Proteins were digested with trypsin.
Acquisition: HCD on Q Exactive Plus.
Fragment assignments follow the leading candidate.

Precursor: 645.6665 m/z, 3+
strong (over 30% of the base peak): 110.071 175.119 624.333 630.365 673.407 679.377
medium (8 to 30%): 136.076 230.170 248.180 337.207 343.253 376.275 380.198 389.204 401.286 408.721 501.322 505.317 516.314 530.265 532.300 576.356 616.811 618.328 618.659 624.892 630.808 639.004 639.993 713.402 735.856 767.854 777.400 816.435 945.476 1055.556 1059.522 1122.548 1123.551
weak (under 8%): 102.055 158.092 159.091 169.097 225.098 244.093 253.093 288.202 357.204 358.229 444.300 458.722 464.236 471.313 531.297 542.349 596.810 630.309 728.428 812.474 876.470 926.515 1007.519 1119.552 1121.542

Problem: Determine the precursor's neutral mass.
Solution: Computed: 1933.978 Da. Method: (m/z − 1.00728) × 3.

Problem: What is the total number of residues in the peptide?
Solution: Length: 14 residues.

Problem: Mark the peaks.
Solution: 110.071 [Imm-H], 624.333 [p-CH4SO^3], 679.377 [y5], 175.119 [y1], 630.365 [b4], 230.170 [cleaved tag], 816.435 [y6], 408.721 [y6^2], 401.286 [y3], 777.400 [b5], 713.402 [b5-CH4SO], 516.314 [y4], 1059.522 [y8], 639.993 [p-NH3^3], 136.076 [Imm-Y], 945.476 [y7], 767.854 [b11^2], 343.253 [b1], 530.265 [y8^2], 501.322 [b3], 1055.556 [b8-CH4SO], 812.474 [b6-CH4SO], 464.236 [y7-H2O^2], 444.300 [b2], 102.055 [Imm-E], 158.092 [y1-NH3], 1119.552 [b8], 926.515 [b7-CH4SO], 288.202 [y2], 876.470 [b6], 244.093 [internal NE]

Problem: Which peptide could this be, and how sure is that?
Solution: (+229.16)-LTGEM(+15.99)VNEHYDIIR (high)
Probably mixed in: (+229.16)-QLAWYDDHPAEK(+229.16) (3+, m/z 644.34): 376.275 [y1], 471.313 [b2], 505.317 [y2], 542.349 [b3], 576.356 [y3], 673.407 [y4], 728.428 [b4], 1121.542 [b7]